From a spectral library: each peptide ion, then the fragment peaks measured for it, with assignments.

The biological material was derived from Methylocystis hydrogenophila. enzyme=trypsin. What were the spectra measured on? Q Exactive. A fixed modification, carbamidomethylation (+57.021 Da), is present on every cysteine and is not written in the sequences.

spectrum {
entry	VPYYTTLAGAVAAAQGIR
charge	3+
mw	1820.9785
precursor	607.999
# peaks
| 129.066 | 0.02 | <int(AG)>
| 129.102 | 0.06 |
| 130.087 | 0.02 |
| 136.076 | 0.11 | <Imm-Y>
| 143.082 | 0.07 | <int(AA)>
| 143.118 | 0.08 | <int(AV-28)>
| 147.113 | 0.04 |
| 157.134 | 0.02 |
| 158.092 | 0.02 | <y1-17>
| 159.092 | 0.04 |
| 159.112 | 0.02 |
| 169.097 | 0.02 |
| 169.133 | 0.02 | <a2>
| 171.113 | 0.08 | <int(AV)>
| 175.119 | 0.14 | <y1>
| 183.113 | 0.02 |
| 183.149 | 0.04 |
| 187.108 | 0.02 |
| 187.144 | 0.02 | <int(TL-28)>
| 197.128 | 0.05 | <b2>
| 199.108 | 0.02 |
| 199.181 | 0.05 |
| 200.104 | 0.04 | <int(AQ)>
| 201.123 | 0.04 |
| 213.086 | 0.02 |
| 215.140 | 0.02 | <int(TL)>
| 218.149 | 0.02 |
| 227.176 | 0.02 |
| 229.118 | 0.02 |
| 233.128 | 0.02 | <int(PY-28)>
| 242.150 | 0.04 | <int(LAG)>
| 254.150 | 0.02 |
| 261.123 | 0.02 | <int(PY)>
| 272.663 | 0.02 | <y5(2+)>
| 288.204 | 0.02 | <y2>
| 299.173 | 0.02 | <int(QGI)>
| 325.188 | 0.02 |
| 328.162 | 0.02 | <int(AAQG)>
| 328.198 | 0.02 | <y3-17>
| 344.144 | 0.02 |
| 345.225 | 0.16 | <y3>
| 410.710 | 0.02 |
| 424.186 | 0.06 | <int(PYY)>
| 455.240 | 0.06 |
| 456.252 | 0.04 | <y4-17>
| 469.749 | 0.02 |
| 470.254 | 0.02 |
| 473.283 | 0.18 | <y4>
| 483.752 | 0.12 |
| 507.224 | 0.04 |
| 519.271 | 0.08 |
| 525.236 | 0.05 | <int(PYYT)>
| 527.293 | 0.02 | <y5-17>
| 544.320 | 0.48 | <y5>
| 568.801 | 0.04 |
| 598.328 | 0.02 | <y6-17>
| 603.345 | 0.02 |
| 615.358 | 0.73 | <y6>
| 624.307 | 0.02 | <b5>
| 643.319 | 0.02 |
| 665.333 | 0.04 |
| 669.373 | 0.02 | <y7-17>
| 686.394 | 1.00 | <y7>
| 690.342 | 0.02 |
| 707.341 | 0.06 | <b6-18>
| 721.351 | 0.08 |
| 725.350 | 0.06 | <b6>
| 739.372 | 0.05 | <int(PYYTTL)>
| 751.363 | 0.02 |
| 757.395 | 0.02 |
| 782.385 | 0.04 |
| 785.463 | 0.19 | <y8>
| 810.414 | 0.07 |
| 811.406 | 0.02 |
| 820.418 | 0.05 | <b7-18>
| 821.419 | 0.05 | <b7-18+i>
| 831.392 | 0.02 |
| 838.434 | 0.11 | <b7>
| 846.440 | 0.02 |
| 849.412 | 0.02 |
| 850.410 | 0.02 |
| 856.498 | 0.02 | <y9>
| 867.428 | 0.05 |
| 909.468 | 0.02 | <b8>
| 910.464 | 0.02 | <b8+i>
| 913.521 | 0.10 | <y10>
| 917.539 | 0.04 |
| 920.453 | 0.02 |
| 938.473 | 0.08 |
| 948.477 | 0.05 | <b9-18>
| 949.496 | 0.02 |
| 966.495 | 0.25 | <b9>
| 984.561 | 0.02 | <y11>
| 986.503 | 0.02 |
| 988.548 | 0.04 |
| 989.526 | 0.02 |
| 1009.531 | 0.02 | <a10>
| 1019.523 | 0.05 | <b10-18>
| 1037.531 | 0.29 | <b10>
| 1136.589 | 0.02 | <b11>
}
Confidence in the match: 0.99

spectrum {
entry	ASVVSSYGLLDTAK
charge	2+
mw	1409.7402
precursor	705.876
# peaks
| 101.071 | 0.02 |
| 110.072 | 0.04 |
| 120.081 | 0.06 |
| 129.102 | 0.07 | <y1-18>
| 130.086 | 0.03 | <y1-17>
| 131.082 | 0.05 | <a2>
| 136.076 | 0.10 | <Imm-Y>
| 141.066 | 0.04 | <b2-18>
| 143.118 | 0.06 | <int(GL-28)>
| 147.113 | 0.08 | <y1>
| 155.081 | 0.04 |
| 159.077 | 0.12 | <b2>
| 159.092 | 0.04 |
| 159.113 | 0.06 | <int(SV-28)>
| 169.097 | 0.02 | <int(SV-18)>
| 171.113 | 0.05 | <int(GL)>
| 171.149 | 0.14 | <int(VV-28)>
| 175.119 | 0.05 |
| 185.165 | 0.02 |
| 187.108 | 0.10 | <int(SV)>
| 187.144 | 0.03 |
| 195.113 | 0.02 |
| 199.144 | 0.07 | <int(VV)>
| 201.123 | 0.03 | <y2-17>
| 212.139 | 0.04 |
| 213.123 | 0.03 |
| 215.139 | 0.05 |
| 218.150 | 0.05 | <y2>
| 227.103 | 0.02 |
| 229.118 | 0.04 | <int(LD)>
| 230.149 | 0.03 | <a3>
| 235.144 | 0.10 |
| 240.134 | 1.00 | <b3-18>
| 256.130 | 0.02 |
| 258.145 | 0.46 | <b3>
| 263.139 | 0.12 |
| 268.166 | 0.04 | <int(SVV-18)>
| 273.119 | 0.03 |
| 277.154 | 0.07 |
| 282.145 | 0.02 |
| 286.177 | 0.05 | <int(SVV)>
| 300.156 | 0.05 |
| 309.157 | 0.03 |
| 314.207 | 0.02 |
| 319.198 | 0.14 | <y3>
| 327.167 | 0.09 |
| 329.219 | 0.10 | <a4>
| 333.192 | 0.03 |
| 334.176 | 0.07 | <int(YGL)>
| 345.178 | 0.03 |
| 357.214 | 0.11 | <b4>
| 395.156 | 0.02 | <int(SSYG)>
| 396.189 | 0.06 |
| 399.227 | 0.03 | <int(GLLD)>
| 408.223 | 0.02 |
| 414.198 | 0.03 |
| 416.213 | 0.02 | <y4-18>
| 419.196 | 0.02 |
| 426.235 | 0.03 | <b5-18>
| 434.225 | 0.18 | <y4>
| 444.244 | 0.03 | <b5>
| 472.218 | 0.02 |
| 475.254 | 0.03 | <y9-18(2+)>
| 480.246 | 0.02 |
| 490.229 | 0.03 |
| 495.257 | 0.02 |
| 496.728 | 0.02 |
| 508.236 | 0.03 |
| 524.754 | 0.04 |
| 547.309 | 0.16 | <y5>
| 562.288 | 0.03 |
| 577.269 | 0.02 |
| 590.310 | 0.02 |
| 603.328 | 0.02 |
| 621.321 | 0.02 |
| 660.395 | 0.07 | <y6>
| 687.309 | 0.03 |
| 717.414 | 0.38 | <y7>
| 736.354 | 0.02 |
| 800.397 | 0.02 |
| 828.378 | 0.02 |
| 835.418 | 0.02 |
| 837.397 | 0.02 |
| 847.453 | 0.02 |
| 880.477 | 0.25 | <y8>
| 908.427 | 0.02 |
| 949.496 | 0.02 | <y9-18>
| 951.451 | 0.02 |
| 967.509 | 0.37 | <y9>
| 1009.521 | 0.03 |
| 1010.538 | 0.03 |
| 1011.517 | 0.02 |
| 1018.525 | 0.03 |
| 1036.533 | 0.07 | <y10-18>
| 1048.499 | 0.11 |
| 1054.541 | 0.98 | <y10>
| 1135.599 | 0.03 | <y11-18>
| 1153.610 | 0.42 | <y11>
| 1181.625 | 0.02 |
| 1252.677 | 0.03 | <y12>
}
Confidence in the match: 0.99

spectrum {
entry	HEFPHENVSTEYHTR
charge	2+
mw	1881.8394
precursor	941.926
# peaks
| 175.119 | 0.10 | <y1>
| 217.134 | 0.01 |
| 221.103 | 0.01 |
| 235.119 | 0.07 | <int(PH)>
| 239.114 | 0.12 | <a2>
| 249.099 | 0.11 | <b2-18>
| 267.109 | 0.58 | <b2>
| 276.167 | 0.05 | <y2>
| 364.160 | 0.02 | <int(PHE)>
| 378.154 | 0.02 |
| 382.187 | 0.05 | <int(FPH)>
| 396.167 | 0.70 | <b3-18>
| 413.227 | 0.05 | <y3>
| 414.178 | 0.58 | <b3>
| 511.232 | 0.04 | <b4>
| 576.290 | 0.12 | <y4>
| 577.284 | 0.05 |
| 620.298 | 0.02 | <a5>
| 648.286 | 0.05 | <b5>
| 677.811 | 0.03 | <y11-18(2+)>
| 686.816 | 0.43 | <y11(2+)>
| 691.810 | 0.02 |
| 692.303 | 0.02 |
| 705.329 | 0.02 | <y5>
| 726.340 | 0.03 | <y12-18(2+)>
| 726.832 | 0.02 | <y12-17(2+)>
| 735.342 | 0.32 | <y12(2+)>
| 749.330 | 0.02 |
| 777.333 | 0.09 | <b6>
| 799.873 | 0.02 | <y13-18(2+)>
| 800.373 | 0.06 |
| 806.377 | 0.02 | <y6>
| 808.877 | 0.39 | <y13(2+)>
| 864.396 | 0.06 | <y14-18(2+)>
| 873.394 | 0.12 | <y14(2+)>
| 891.372 | 0.05 | <b7>
| 893.410 | 0.23 | <y7>
| 895.404 | 0.02 |
| 910.919 | 0.02 |
| 923.913 | 0.07 |
| 932.921 | 0.18 | <prec-18(2+)>
| 933.418 | 0.25 | <prec-17(2+)>
| 990.443 | 0.07 | <b8>
| 992.480 | 0.11 | <y8>
| 993.464 | 0.04 |
| 1089.502 | 0.02 | <y9-17>
| 1106.524 | 0.27 | <y9>
| 1108.513 | 0.02 |
| 1235.565 | 0.19 | <y10>
| 1237.593 | 0.02 |
| 1244.592 | 0.10 |
| 1308.571 | 0.02 |
| 1372.625 | 0.15 | <y11>
| 1452.655 | 0.07 | <y12-17>
| 1469.678 | 1.00 | <y12>
| 1616.744 | 0.22 | <y13>
| 1745.789 | 0.02 | <y14>
}
Confidence in the match: 0.99

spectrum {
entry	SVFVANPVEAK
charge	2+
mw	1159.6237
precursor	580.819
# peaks
| 84.045 | 0.02 | <Imm-E-18>
| 84.081 | 0.04 | <Imm-K-17>
| 86.097 | 0.22 |
| 87.056 | 0.04 | <Imm-N>
| 101.071 | 0.02 |
| 102.055 | 0.02 | <Imm-E>
| 110.072 | 0.08 |
| 114.092 | 0.05 |
| 115.087 | 0.01 |
| 120.081 | 0.70 | <Imm-F>
| 127.087 | 0.01 |
| 129.102 | 0.08 | <y1-18>
| 130.087 | 0.02 | <y1-17>
| 136.076 | 0.03 |
| 143.118 | 0.02 | <int(VA-28)>
| 147.113 | 0.06 | <y1>
| 157.097 | 0.02 |
| 157.134 | 0.03 |
| 159.113 | 1.00 | <a2>
| 169.098 | 0.01 | <b2-18>
| 169.134 | 0.03 | <int(PV-28)>
| 171.113 | 0.02 | <int(VA)>
| 173.093 | 0.01 |
| 175.119 | 0.05 |
| 186.088 | 0.04 | <int(AN)>
| 187.108 | 0.71 | <b2>
| 197.129 | 0.05 | <int(PV)>
| 201.124 | 0.01 | <y2-17>
| 215.103 | 0.08 |
| 215.139 | 0.02 |
| 218.150 | 0.08 | <y2>
| 219.149 | 0.47 | <int(VF-28)>
| 226.119 | 0.01 |
| 247.144 | 0.21 | <int(VF)>
| 286.141 | 0.01 |
| 289.154 | 0.08 |
| 316.165 | 0.01 | <b3-18>
| 318.181 | 0.03 | <int(FVA)>
| 326.172 | 0.06 | <int(PVE)>
| 329.182 | 0.05 | <y6(2+)>
| 334.176 | 0.24 | <b3>
| 347.192 | 0.06 | <y3>
| 382.206 | 0.04 | <int(VANP)>
| 397.210 | 0.05 | <int(PVEA)>
| 405.253 | 0.01 |
| 432.224 | 0.03 | <int(FVAN)>
| 433.244 | 0.04 | <b4>
| 440.213 | 0.03 | <int(NPVE)>
| 473.284 | 0.03 |
| 487.770 | 0.01 | <y9(2+)>
| 494.223 | 0.01 |
| 511.251 | 0.05 |
| 543.231 | 0.01 |
| 543.314 | 0.29 | <y5>
| 554.286 | 0.02 |
| 562.281 | 0.02 |
| 562.794 | 0.04 |
| 565.261 | 0.01 |
| 606.312 | 0.04 |
| 640.329 | 0.01 | <y6-17>
| 656.836 | 0.02 |
| 657.356 | 0.19 | <y6>
| 702.388 | 0.03 |
| 707.360 | 0.05 |
| 728.393 | 0.66 | <y7>
| 755.396 | 0.01 |
| 757.382 | 0.02 |
| 763.899 | 0.06 |
| 827.463 | 0.27 | <y8>
| 872.501 | 0.04 |
| 974.530 | 0.44 | <y9>
| 987.521 | 0.05 |
}
Confidence in the match: 0.99